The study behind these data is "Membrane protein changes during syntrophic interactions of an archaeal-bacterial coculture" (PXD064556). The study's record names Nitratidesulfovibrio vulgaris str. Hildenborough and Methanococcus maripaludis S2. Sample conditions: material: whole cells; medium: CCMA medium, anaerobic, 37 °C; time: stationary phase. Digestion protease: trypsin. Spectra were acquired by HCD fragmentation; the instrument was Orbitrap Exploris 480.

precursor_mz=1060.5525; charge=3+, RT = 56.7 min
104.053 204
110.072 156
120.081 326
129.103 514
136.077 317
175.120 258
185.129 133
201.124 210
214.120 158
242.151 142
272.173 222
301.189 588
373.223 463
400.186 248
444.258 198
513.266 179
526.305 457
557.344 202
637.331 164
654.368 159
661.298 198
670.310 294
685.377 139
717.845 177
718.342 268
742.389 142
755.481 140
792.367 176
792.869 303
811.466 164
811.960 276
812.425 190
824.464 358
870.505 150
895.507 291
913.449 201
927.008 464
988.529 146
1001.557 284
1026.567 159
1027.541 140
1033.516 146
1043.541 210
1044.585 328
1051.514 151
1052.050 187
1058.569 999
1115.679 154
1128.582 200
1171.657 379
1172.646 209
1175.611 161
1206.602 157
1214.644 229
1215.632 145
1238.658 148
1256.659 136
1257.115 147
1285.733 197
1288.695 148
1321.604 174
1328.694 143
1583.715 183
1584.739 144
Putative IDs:
1. LAYFGDGNNVSNSLMIAGAILGMDVVIATPR	fairly high
Mods: none
Formula: C140H227N37O43S2
Precursor error: +6.3 ppm
Share of listed intensity explained: 33%
Cleavages seen: 12 of 30
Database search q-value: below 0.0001
Source protein: Ornithine carbamoyltransferase (argF, Q6LZS1)
Protein positions: 148-178
Protein's organism: Methanococcus maripaludis
Observed mass: 3178.636 Da
Fragment ions:
104.053 204 M immonium
110.072 156 none
120.081 326 F immonium
129.103 514 none
136.077 317 Y immonium
175.120 258 y1
185.129 133 b2
201.124 210 none
214.120 158 y4-NH3++
242.151 142 internal IAG
272.173 222 y2
301.189 588 none
373.223 463 y3
400.186 248 none
444.258 198 y4
513.266 179 none
526.305 457 none
557.344 202 y5
637.331 164 none
654.368 159 none
661.298 198 none
670.310 294 none
685.377 139 none
717.845 177 none
718.342 268 none
742.389 142 none
755.481 140 y7
792.367 176 none
792.869 303 none
811.466 164 none
811.960 276 none
812.425 190 none
824.464 358 none
870.505 150 y8
895.507 291 none
913.449 201 none
927.008 464 none
988.529 146 none
1001.557 284 y9
1026.567 159 none
1027.541 140 none
1033.516 146 none
1043.541 210 none
1044.585 328 none
1051.514 151 none
1052.050 187 none
1058.569 999 y10
1115.679 154 none
1128.582 200 none
1171.657 379 y11
1172.646 209 none
1175.611 161 none
1206.602 157 none
1214.644 229 none
1215.632 145 none
1238.658 148 none
1256.659 136 none
1257.115 147 none
1285.733 197 none
1288.695 148 none
1321.604 174 b13-H2O
1328.694 143 none
1583.715 183 b15
1584.739 144 none